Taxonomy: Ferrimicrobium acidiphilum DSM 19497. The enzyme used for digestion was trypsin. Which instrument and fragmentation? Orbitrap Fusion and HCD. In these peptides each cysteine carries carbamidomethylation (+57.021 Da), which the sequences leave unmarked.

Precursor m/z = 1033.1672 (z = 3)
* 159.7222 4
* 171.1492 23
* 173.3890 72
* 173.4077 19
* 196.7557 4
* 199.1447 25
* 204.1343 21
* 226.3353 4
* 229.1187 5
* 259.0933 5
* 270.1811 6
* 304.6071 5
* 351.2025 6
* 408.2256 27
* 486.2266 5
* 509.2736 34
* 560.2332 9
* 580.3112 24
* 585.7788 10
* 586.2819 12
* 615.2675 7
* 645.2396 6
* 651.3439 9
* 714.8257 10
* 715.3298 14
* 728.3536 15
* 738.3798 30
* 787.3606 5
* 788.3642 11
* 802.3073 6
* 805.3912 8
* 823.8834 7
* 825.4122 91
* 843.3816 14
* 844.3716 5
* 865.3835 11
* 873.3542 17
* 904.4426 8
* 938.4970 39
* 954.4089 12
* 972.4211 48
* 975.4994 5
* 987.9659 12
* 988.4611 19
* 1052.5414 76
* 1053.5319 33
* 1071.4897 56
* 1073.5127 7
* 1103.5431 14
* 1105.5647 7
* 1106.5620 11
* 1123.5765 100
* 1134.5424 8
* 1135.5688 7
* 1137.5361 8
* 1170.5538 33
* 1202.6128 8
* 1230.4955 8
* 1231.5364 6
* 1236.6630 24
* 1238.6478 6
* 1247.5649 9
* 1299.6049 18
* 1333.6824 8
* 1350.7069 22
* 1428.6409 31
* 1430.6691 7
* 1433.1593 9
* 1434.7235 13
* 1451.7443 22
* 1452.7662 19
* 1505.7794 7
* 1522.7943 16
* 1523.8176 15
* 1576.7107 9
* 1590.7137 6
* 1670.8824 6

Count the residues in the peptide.
Residue count: 30.

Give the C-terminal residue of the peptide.
Lysine, K.

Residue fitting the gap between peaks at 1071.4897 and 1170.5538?
The peaks are 99.0641 apart, matching valine (V) with residue mass 99.0684.

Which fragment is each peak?
y2 204.1343
y3 351.2025
y4 408.2256
y5 509.2736
y6 580.3112
y7 651.3439
y8 738.3798
y9 825.4122
y10 938.4970
y11 1052.5414
y12 1123.5765
y13 1236.6630
y14 1350.7069
y15 1451.7443
y16 1522.7943
b2 199.1447
b3 270.1811
b6 615.2675
b7 728.3536
b8 843.3816
b9 972.4211
b10 1071.4897
b11 1170.5538
b12 1299.6049
b13 1428.6409
y12-H2O 1105.5647
y12-NH3 1106.5620
y14-NH3 1333.6824
y15-NH3 1434.7235
y16-NH3 1505.7794
b9-H2O 954.4089
a2 171.1492
int DL 229.1187
int EE 259.0933

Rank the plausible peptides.
1) VVADDDLDEVVEEFATNLANLSSAATGFGK, confident, 99%

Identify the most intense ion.
You are looking at y12 at m/z 1123.5765, which corresponds to the last 12 residues (ANLSSAATGFGK), charge 1+.